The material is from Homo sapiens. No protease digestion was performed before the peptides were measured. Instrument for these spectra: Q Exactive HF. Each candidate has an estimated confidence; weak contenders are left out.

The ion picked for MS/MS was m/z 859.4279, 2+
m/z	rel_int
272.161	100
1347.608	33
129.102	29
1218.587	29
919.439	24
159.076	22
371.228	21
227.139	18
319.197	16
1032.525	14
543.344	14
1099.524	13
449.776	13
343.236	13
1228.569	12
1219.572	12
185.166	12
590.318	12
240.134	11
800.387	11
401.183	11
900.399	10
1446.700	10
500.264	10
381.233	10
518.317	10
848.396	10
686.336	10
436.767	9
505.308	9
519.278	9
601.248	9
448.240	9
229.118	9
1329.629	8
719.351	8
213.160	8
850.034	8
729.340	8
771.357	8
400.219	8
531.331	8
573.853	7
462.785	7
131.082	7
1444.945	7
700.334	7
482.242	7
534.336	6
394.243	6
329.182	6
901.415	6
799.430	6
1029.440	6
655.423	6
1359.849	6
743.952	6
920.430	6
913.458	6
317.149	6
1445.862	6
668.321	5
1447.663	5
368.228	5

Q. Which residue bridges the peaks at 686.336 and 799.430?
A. The gap is 113.094, which matches leucine or isoleucine (L/I), residue mass 113.084.

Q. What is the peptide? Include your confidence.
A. SALVEGEIAEEAAEKAT
Confidence: very high, 99%

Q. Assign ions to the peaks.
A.
m/z 272.161: b3
m/z 1347.608: y13
m/z 1218.587: y12
m/z 919.439: y9
m/z 159.076: b2
m/z 371.228: b4
m/z 319.197: y3
m/z 1032.525: y10
m/z 343.236: a4
m/z 1219.572: y12 M+1
m/z 185.166: int(LV-CO)
m/z 590.318: y6
m/z 1446.700: y14
m/z 500.264: b5
m/z 848.396: y8
m/z 686.336: b7
m/z 519.278: y5
m/z 448.240: y4
m/z 229.118: int(VE)
m/z 1329.629: y13-H2O
m/z 719.351: y7
m/z 213.160: int(LV)
m/z 400.219: int(AAEK)
m/z 131.082: a2
m/z 329.182: int(AEK)
m/z 901.415: y9-H2O
m/z 799.430: b8
m/z 920.430: y9 M+1
m/z 668.321: b7-H2O

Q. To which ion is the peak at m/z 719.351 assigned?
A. The peak at m/z 719.351 belongs to y7, i.e. the last 7 residues (EAAEKAT), charge 1+.